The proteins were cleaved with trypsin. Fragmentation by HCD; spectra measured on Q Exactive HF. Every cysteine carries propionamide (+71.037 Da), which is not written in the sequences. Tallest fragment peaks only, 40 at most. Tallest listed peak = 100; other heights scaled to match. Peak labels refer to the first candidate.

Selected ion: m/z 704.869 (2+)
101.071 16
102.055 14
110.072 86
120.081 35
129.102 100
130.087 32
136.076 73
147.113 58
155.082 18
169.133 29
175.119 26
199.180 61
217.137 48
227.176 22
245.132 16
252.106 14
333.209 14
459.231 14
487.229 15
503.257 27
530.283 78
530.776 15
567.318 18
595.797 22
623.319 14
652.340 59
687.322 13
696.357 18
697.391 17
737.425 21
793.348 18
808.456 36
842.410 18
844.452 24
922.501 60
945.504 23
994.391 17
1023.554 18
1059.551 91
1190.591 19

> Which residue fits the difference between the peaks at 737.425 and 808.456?
A residue mass of 71.037, that of alanine (A), matches the observed gap of 71.031.

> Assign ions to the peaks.
y1 = 147.11, y3 = 333.21, y5 = 567.32, y7 = 737.43, y8 = 808.46, y9 = 922.50, y10 = 1059.55, y10^2+ = 530.28, b4 = 487.23, b8 = 842.41, y1-18 = 129.10, y1-17 = 130.09, a4 = 459.23, precursor-17^2+ = 696.36, imm H = 110.07, imm F = 120.08, imm Y = 136.08

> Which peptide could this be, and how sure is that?
* YSVHNAGISFSVK: 0.99

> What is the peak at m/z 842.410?
It is b8 at m/z 842.410: the first 8 residues (YSVHNAGI), charge 1+.